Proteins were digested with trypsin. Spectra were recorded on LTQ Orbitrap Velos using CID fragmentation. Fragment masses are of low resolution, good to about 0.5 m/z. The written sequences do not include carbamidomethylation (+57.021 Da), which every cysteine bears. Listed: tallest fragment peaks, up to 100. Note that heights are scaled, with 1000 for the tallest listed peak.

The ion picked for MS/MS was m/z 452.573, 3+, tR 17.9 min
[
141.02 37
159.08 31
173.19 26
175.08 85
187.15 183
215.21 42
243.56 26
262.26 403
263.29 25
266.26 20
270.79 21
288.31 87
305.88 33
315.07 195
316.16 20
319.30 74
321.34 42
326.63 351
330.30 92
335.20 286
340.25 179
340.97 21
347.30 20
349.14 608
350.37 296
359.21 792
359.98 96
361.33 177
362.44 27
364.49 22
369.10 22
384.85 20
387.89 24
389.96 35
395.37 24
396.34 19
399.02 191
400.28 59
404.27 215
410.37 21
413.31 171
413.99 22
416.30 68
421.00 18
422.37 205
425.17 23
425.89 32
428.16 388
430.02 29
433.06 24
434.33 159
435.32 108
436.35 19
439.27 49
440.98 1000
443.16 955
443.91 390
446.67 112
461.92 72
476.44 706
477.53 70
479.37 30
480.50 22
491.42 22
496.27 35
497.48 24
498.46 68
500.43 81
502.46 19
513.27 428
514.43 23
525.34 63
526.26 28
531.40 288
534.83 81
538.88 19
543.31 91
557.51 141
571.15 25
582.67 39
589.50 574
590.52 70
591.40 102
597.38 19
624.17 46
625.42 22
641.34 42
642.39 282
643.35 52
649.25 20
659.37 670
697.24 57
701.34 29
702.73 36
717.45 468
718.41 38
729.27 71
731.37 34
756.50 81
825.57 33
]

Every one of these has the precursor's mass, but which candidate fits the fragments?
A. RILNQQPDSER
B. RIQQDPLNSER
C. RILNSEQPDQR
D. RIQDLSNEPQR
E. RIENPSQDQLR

E, sequence RIENPSQDQLR. Counting the matched b and y ions gives 8 for A, 9 for B, 7 for C, 9 for D and 19 for E.

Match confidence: 99%
Fragment annotation:
175.08	y1
288.31	y2
330.30	y5++
340.25	b6-H2O++
349.14	b6++
404.27	b7-H2O++
413.31	b7++ or y7-H2O++
416.30	y3
422.37	y7++
446.67	precursor-H2O+++
513.27	b4
514.43	b4 M+1
531.40	y4
534.83	b9++ or y9-H2O++
591.40	b10++ or y10-H2O++
659.37	y5
697.24	b6